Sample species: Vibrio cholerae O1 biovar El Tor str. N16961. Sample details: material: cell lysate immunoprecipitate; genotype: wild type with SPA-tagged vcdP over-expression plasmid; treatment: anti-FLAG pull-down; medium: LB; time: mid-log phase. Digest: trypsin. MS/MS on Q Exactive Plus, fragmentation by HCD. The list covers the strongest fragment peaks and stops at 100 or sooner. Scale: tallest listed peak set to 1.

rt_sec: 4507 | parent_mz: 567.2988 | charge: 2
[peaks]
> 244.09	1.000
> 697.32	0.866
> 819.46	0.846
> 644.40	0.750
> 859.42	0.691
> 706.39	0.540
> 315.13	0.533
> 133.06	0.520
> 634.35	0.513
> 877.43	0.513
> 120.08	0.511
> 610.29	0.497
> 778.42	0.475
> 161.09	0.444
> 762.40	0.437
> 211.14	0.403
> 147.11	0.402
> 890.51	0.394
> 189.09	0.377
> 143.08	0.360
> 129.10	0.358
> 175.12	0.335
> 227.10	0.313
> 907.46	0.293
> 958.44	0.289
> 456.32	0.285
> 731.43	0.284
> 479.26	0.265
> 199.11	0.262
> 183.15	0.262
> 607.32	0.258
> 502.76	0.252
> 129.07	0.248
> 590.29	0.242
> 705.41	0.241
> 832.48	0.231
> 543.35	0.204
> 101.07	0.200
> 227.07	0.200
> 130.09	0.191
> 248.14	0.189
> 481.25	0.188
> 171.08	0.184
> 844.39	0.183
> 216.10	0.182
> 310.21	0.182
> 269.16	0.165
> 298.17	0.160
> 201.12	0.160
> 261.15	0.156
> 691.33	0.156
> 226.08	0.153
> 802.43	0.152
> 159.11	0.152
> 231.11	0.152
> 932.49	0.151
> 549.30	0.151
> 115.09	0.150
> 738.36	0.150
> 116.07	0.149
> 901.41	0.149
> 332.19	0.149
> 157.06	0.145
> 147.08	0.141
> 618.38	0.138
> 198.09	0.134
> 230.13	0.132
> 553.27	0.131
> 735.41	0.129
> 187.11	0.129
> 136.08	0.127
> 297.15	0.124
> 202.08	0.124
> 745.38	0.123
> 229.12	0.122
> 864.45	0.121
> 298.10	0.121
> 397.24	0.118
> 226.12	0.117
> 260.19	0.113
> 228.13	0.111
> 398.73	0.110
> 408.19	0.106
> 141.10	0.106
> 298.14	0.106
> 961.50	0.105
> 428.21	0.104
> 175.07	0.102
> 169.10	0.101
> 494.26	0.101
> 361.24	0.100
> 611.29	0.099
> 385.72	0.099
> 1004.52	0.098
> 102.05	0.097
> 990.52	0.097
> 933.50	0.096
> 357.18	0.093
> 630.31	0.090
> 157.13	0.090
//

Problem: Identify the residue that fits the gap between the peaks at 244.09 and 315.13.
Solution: The match is alanine (A): gap 71.04, residue mass 71.04.

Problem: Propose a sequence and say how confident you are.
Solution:
1) DQALVQFANK (0.99)

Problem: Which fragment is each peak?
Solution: immonium Q = 101.07, immonium F = 120.08, y1-H2O = 129.10, y1-NH3 = 130.09, y1 = 147.11, a2 = 216.10, b2-H2O = 226.08, b2-NH3 = 227.07, b2 = 244.09, y2 = 261.15, b3-NH3 = 298.10, b3 = 315.13, y3 = 332.19, b4 = 428.21, y4 = 479.26, y5-NH3 = 590.29, y5 = 607.32, y6 = 706.39, y7 = 819.46, y8 = 890.51

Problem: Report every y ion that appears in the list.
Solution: y1, y2, y3, y4, y5, y6, y7 and y8.

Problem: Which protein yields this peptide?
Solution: ATP-dependent RNA helicase DbpA (VC_2564, Q9KP15), residues 283 to 292.